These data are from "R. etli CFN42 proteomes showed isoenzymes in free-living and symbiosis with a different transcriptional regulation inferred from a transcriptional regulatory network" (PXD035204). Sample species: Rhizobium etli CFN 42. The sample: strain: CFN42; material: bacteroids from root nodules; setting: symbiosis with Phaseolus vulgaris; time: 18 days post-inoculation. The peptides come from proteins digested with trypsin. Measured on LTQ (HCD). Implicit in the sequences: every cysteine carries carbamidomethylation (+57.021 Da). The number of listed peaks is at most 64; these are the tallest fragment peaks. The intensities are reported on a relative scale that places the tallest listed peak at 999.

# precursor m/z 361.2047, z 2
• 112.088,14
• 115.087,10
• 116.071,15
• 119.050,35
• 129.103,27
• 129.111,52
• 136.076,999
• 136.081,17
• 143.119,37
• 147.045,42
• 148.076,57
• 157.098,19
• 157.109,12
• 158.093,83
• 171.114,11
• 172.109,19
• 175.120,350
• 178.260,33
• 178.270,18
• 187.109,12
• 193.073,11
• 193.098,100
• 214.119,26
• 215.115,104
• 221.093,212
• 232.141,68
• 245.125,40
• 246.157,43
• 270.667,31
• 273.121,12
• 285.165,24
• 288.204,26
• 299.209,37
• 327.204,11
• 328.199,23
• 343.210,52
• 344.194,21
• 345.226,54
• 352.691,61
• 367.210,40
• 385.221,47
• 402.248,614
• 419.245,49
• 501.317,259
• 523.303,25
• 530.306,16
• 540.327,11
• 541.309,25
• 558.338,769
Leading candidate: YGVGIGR
Certainty: probable
Close rivals: YGVGLGR (unlikely)
PTMs: none
Formula: C32H52N10O9
Theoretical neutral mass: 720.3919 Da
Precursor error: +4.1 ppm
Intensity explained: 84%
Observed mass: 720.395 Da
Fragment assignments, taking the likeliest candidate: 112.088 Imm-R-NH3; 129.103 GV-CO internal; 136.076 Imm-Y; 143.119 GI-CO internal; 157.098 GV internal; 157.109 y1-H2O; 158.093 y1-NH3; 171.114 GI internal; 175.120 y1; 193.098 a2; 214.119 GVG internal; 215.115 y2-NH3; 221.093 b2; 232.141 y2; 327.204 GVGI internal; 328.199 y3-NH3; 345.226 y3; 352.691 parent-NH3++; 385.221 y4-NH3; 402.248 y4; 501.317 y5; 541.309 y6-NH3; 558.338 y6